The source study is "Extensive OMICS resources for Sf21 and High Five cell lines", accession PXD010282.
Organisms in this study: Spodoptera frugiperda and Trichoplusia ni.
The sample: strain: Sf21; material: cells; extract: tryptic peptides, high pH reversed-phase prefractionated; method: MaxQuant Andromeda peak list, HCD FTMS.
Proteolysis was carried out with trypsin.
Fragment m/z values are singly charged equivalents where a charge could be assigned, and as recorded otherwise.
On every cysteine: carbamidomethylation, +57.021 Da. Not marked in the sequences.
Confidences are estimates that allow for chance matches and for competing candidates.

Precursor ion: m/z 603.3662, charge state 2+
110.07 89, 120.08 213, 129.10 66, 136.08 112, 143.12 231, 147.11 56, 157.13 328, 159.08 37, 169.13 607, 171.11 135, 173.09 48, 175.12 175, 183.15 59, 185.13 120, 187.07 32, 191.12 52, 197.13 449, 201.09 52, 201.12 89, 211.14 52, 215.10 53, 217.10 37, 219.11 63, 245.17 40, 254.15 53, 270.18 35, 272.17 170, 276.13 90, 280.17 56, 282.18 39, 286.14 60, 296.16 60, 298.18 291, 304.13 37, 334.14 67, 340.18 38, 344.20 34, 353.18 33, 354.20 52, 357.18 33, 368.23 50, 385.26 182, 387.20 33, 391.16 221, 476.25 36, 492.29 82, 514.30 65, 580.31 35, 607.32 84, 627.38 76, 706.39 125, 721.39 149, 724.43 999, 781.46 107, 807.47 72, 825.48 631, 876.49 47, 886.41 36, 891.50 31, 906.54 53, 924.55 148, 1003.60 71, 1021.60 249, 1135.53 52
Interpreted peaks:
y1 +R: 175.12
y3 +PI: 385.26
y4 +E: 514.30
y5 +I: 627.38
y6 +P: 724.43
y7 +T: 825.48
y8 +V: 924.55
y9 +P: 1021.60
b2 +AL: 185.13
b3 +P: 282.18
y3-NH3: 368.23
y7-H2O: 807.47
y8-H2O: 906.54
y9-H2O: 1003.60
a2: 157.13
internal PV-CO: 169.13
internal LP-CO: 183.15
internal PV: 197.13
internal VT: 201.12
internal LP: 211.14
internal PVT-H2O: 280.17
internal PVT: 298.18
internal PIE: 340.18
Candidate: ALPVTPIEPIR [99%]
Formula: C56H96N14O15; Intensity explained: 61%; Bond coverage: 8 of 10; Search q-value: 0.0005; Neutral mass: 1204.718 Da; Residues whose order the peaks leave open: A1-L2, P9-I10